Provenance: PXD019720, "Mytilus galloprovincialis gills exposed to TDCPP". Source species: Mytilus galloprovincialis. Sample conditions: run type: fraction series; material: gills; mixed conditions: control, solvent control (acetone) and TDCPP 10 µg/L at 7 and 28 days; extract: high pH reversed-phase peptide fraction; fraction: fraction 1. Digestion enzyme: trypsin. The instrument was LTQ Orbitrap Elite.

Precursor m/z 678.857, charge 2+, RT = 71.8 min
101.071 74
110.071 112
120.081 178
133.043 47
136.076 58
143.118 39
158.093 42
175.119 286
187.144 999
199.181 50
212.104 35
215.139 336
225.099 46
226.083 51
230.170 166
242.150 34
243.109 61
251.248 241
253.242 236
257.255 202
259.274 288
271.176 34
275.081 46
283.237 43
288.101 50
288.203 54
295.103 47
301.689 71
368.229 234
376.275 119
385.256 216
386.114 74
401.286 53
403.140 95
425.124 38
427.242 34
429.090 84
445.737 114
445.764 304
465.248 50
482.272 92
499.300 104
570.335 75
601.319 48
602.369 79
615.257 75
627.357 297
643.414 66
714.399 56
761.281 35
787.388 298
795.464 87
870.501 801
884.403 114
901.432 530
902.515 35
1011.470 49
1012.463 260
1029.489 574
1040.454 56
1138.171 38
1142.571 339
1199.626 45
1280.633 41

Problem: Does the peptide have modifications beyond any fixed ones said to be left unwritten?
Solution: Yes, the peptide bears carbamidomethylation on C6.

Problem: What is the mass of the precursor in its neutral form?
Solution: Mass (neutral) 1355.699 Da, computed as (m/z − 1.00728) × 2.

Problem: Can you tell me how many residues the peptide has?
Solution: Length: 12 residues.

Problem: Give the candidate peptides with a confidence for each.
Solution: TLIQNC(+57.02)GANPIR
Confidence: secure, 99%

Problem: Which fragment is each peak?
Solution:
Imm-Q 101.071
Imm-C(cam) 133.043
y1-NH3 158.093
y1 175.119
a2 187.144
NP internal 212.104
b2 215.139
IQ internal 242.150
QN internal 243.109
y2-NH3 271.176
NC(+57.02) internal 275.081
y2 288.203
y3-NH3 368.229
y3 385.256
QNC(+57.02) internal 403.140
y4-NH3 482.272
y4 499.300
y6 627.357
y8-NH3 884.403
y8 901.432
y9-NH3 1012.463
y9 1029.489
y10 1142.571

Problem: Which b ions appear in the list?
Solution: b2.